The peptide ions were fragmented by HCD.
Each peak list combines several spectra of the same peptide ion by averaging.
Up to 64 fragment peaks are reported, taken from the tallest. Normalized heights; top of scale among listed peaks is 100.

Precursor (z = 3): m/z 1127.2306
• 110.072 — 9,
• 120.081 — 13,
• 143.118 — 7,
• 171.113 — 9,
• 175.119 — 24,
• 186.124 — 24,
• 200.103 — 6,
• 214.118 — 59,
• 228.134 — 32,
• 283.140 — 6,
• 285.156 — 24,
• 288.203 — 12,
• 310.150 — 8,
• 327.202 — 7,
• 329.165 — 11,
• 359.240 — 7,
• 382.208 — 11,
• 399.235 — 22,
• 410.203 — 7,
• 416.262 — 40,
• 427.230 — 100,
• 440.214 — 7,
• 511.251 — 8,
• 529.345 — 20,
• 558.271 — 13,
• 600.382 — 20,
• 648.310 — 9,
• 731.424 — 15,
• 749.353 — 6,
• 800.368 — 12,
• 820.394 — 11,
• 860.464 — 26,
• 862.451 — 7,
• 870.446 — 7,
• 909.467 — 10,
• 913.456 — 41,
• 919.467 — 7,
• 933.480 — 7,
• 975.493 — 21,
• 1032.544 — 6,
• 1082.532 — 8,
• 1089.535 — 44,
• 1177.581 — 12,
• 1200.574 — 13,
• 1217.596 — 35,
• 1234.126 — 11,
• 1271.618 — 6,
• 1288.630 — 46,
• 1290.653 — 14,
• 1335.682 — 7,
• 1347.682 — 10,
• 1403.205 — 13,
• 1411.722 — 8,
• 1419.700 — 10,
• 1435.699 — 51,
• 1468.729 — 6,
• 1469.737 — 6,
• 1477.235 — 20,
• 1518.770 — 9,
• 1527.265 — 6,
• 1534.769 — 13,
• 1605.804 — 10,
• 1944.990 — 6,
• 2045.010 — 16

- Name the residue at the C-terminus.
  Arginine (R)

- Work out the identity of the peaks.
  175.119 = y1 | 288.203 = y2 | 359.240 = y3 | 416.262 = y4 | 529.345 = y5 | 600.382 = y6 | 731.424 = y7 | 860.464 = y8 | 975.493 = y9 | 1089.535 = y10 | 1217.596 = y11 | 1288.630 = y12 | 1435.699 = y13 | 1534.769 = y14 | 1605.804 = y15 | 2045.010 = y19 | 1177.581 = y22(2+) | 1234.126 = y23(2+) | 1347.682 = y25(2+) | 1411.722 = y26(2+) | 1477.235 = y27(2+) | 800.368 = b6 | 1335.682 = b11 | 1944.990 = b17 | 1200.574 = y11-NH3 | 1082.532 = y20-H2O(2+) | 1403.205 = y26-NH3(2+) | 1468.729 = y27-NH3(2+) | 143.118 = int AV-CO | 171.113 = int AV | 186.124 = int NV-CO | 200.103 = int QA | 214.118 = int NV | 228.134 = int NL | 310.150 = int TAH | 440.214 = int PDVQ | 511.251 = int PDVQA | 110.072 = immonium H | 120.081 = immonium F

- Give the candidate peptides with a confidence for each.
  [Succinyl]-LNVMQNLLTAHPDVQAVFAQNDEMALGALR
Certainty: near certain, 99%
Other candidates: nothing close

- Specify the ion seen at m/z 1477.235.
  The m/z 1477.235 peak is y27(2+), meaning the last 27 residues (MQNLLTAHPDVQAVFAQNDEMALGALR), charge 2+.

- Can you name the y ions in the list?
  y1, y2, y3, y4, y5, y6, y7, y8, y9, y10, y11, y12, y13, y14, y15, y19, y22, y23, y25, y26 and y27.

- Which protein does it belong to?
  Ribose import binding protein RbsB (rbsB, P02925), residues 195 to 224.